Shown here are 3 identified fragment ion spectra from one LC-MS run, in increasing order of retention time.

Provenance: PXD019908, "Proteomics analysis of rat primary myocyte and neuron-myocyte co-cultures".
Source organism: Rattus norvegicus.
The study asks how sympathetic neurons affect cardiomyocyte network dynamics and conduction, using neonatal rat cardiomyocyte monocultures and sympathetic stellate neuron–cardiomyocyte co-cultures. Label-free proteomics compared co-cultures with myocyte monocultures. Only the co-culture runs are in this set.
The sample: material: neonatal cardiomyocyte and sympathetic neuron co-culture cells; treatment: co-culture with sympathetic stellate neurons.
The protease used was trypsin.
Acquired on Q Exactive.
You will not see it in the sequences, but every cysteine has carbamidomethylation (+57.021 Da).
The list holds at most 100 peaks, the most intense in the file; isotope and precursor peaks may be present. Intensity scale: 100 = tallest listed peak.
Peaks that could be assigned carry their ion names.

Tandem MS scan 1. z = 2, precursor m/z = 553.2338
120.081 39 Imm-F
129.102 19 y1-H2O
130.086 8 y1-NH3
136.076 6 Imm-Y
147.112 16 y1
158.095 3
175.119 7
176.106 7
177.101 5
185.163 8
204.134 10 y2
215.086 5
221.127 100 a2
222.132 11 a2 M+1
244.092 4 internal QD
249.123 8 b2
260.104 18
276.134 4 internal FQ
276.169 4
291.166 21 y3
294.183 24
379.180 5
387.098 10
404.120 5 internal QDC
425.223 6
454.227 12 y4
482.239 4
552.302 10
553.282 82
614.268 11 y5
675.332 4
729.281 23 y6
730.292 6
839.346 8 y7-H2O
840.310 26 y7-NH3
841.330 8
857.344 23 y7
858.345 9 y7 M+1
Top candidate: TFQDCYSGK (0.99)
Modified residues: only the fixed ones; Error: -1.4 ppm; Neutral mass: 1104.453 Da; Residues whose order the peaks leave open: T1-F2

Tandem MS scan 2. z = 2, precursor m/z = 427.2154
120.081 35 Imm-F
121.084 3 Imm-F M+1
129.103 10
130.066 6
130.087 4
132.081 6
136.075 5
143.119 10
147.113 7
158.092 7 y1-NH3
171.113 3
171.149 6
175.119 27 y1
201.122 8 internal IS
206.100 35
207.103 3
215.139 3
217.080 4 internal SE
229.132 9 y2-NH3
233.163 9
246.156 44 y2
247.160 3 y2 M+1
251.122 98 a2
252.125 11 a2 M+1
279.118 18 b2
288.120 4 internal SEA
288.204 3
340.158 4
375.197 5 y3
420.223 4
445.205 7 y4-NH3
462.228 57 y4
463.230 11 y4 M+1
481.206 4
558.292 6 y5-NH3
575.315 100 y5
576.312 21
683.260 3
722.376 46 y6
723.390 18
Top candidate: MFISEAR (0.99)
Modified residues: none; Error: -0.1 ppm; Neutral mass: 852.416 Da; Residues whose order the peaks leave open: none

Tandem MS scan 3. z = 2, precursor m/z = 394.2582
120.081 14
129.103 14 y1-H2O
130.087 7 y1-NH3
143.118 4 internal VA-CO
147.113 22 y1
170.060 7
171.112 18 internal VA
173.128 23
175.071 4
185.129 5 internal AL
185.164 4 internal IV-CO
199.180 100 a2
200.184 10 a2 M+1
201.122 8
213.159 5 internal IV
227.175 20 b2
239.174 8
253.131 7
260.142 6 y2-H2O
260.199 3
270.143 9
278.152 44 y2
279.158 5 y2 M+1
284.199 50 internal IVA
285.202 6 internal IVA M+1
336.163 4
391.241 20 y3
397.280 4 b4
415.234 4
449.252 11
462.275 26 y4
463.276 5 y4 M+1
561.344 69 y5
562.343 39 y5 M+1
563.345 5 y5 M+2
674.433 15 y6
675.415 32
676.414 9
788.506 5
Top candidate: LIVALMK (0.98)
Modified residues: none; Error: -2.4 ppm; Neutral mass: 786.502 Da; Residues whose order the peaks leave open: none